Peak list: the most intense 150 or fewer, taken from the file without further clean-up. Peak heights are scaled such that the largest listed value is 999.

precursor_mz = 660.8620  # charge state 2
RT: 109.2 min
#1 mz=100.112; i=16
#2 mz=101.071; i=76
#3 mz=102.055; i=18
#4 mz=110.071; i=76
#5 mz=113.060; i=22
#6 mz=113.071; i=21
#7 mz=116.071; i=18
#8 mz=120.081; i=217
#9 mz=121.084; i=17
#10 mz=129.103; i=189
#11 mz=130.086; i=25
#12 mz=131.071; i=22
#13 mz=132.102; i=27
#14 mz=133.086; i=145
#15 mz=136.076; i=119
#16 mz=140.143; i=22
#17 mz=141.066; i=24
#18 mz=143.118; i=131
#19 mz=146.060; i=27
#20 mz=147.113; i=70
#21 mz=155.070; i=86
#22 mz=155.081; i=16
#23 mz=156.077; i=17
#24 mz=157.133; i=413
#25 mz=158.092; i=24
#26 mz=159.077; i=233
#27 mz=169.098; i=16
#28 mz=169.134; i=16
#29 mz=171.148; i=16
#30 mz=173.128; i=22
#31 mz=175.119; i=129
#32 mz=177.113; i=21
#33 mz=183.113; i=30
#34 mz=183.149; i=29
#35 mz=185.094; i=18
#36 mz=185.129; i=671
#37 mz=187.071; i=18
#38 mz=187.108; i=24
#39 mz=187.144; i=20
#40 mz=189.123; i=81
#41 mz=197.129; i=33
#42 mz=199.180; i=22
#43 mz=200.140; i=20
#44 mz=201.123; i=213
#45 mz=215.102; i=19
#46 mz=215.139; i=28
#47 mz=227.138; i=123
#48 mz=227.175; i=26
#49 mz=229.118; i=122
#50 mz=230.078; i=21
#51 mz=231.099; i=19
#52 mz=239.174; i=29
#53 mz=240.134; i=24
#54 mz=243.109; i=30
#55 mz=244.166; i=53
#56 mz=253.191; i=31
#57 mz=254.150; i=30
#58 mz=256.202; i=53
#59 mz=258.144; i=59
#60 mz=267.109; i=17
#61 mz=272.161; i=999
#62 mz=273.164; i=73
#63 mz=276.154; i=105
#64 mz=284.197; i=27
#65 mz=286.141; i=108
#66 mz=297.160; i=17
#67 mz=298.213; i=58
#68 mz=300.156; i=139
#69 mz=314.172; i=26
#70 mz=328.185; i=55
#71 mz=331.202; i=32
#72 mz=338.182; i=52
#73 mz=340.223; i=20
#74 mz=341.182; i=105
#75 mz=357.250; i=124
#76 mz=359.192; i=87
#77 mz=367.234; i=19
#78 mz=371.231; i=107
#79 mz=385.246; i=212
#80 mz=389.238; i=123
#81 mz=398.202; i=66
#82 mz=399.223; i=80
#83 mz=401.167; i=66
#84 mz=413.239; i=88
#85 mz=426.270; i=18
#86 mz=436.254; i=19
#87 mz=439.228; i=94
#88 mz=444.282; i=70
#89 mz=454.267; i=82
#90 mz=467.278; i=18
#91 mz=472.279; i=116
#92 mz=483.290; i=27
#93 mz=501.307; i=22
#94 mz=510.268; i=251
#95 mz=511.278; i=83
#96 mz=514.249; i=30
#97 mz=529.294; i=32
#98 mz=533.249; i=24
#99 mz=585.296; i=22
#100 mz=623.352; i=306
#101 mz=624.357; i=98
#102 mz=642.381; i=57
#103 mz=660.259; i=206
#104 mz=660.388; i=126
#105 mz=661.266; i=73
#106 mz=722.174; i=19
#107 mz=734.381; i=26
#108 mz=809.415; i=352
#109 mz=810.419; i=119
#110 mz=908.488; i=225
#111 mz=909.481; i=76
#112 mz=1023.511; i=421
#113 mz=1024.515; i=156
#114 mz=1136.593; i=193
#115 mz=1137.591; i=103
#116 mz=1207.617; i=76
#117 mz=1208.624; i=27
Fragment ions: 185.13: b2, 1023.51: y8, 157.13: a2, 809.42: y6, 623.35: y5, 510.27: y4, 908.49: y7, 385.25: a4, 1136.59: y9, 1024.52: y8+i, 300.16: internal ALD, 175.12: y1, 810.42: y6+i, 136.08: immonium Y, 1137.59: y9+i, 624.36: y5+i, 439.23: y3, 413.24: b4, 399.22: internal VE(cam)I, 401.17: internal DVE(cam), 298.21: b3, 328.19: internal LDV, 338.18: y2, 514.25: internal LDVE(cam), 158.09: y1-NH3
Putative IDs:
* LALDVE(cam)IATYR 0.75

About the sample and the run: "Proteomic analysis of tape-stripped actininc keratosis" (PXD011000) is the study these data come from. In terms of species, the sample is from Homo sapiens. The sample: material: skin stratum corneum (tape strip); clinical group: actinic keratosis lesion. Digestion protease: trypsin. How were the spectra acquired? On Q Exactive, using HCD.